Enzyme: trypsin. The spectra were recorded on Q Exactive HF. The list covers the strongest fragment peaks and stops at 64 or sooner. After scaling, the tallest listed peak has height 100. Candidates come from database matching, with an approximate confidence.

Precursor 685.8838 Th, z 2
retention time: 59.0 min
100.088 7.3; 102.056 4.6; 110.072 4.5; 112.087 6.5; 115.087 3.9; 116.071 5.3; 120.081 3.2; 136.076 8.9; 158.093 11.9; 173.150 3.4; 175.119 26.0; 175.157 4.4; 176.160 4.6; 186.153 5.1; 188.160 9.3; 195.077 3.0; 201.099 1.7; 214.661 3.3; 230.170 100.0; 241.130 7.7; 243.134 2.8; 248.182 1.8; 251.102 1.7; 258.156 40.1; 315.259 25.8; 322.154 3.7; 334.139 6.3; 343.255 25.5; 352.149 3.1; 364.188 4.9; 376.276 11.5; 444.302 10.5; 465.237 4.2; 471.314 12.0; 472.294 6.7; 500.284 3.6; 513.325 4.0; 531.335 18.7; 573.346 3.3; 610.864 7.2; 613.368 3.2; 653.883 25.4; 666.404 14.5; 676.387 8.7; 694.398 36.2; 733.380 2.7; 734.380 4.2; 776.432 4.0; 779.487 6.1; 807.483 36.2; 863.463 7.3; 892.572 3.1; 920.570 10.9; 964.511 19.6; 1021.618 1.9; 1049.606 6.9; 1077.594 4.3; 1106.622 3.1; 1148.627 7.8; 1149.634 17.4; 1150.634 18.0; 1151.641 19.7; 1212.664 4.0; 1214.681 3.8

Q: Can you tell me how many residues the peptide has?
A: 9 residues in total.

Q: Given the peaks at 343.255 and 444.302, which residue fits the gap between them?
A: The residue mass of threonine (T) is 101.048, which matches the gap of 101.047.

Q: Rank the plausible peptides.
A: (+229.16)-ITSYLLEM(+15.99)R
Confidence: near certain, 99%
Not ruled out: none

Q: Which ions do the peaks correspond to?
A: {"imm(E)": 102.06, "imm(R-NH3)": 112.09, "imm(Y)": 136.08, "y1-NH3": 158.09, "y1": 175.12, "intact tag": 230.17, "y2-CH4SO": 258.16, "a1": 315.26, "y2": 322.15, "internal-TSY-H2O": 334.14, "b1": 343.26, "internal-TSY": 352.15, "internal-SYL": 364.19, "b2": 444.30, "internal-TSYL": 465.24, "y4-CH4SO": 500.28, "b3-H2O": 513.33, "b3": 531.34, "y5-CH4SO": 613.37, "parent-CH4SO^2+": 653.88, "a4": 666.40, "b4-H2O": 676.39, "b4": 694.40, "y6-CH4SO": 776.43, "a5": 779.49, "b5": 807.48, "y7-CH4SO": 863.46, "a6": 892.57, "b6": 920.57, "y8-CH4SO": 964.51, "a7": 1021.62, "b7": 1049.61}

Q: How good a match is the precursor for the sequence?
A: From the calculated m/z, 685.8812, an error of +3.8 ppm follows.

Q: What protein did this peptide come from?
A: Titin (Ttn, A2ASS6), residues 30366 to 30374.

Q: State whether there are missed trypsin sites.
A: None were missed.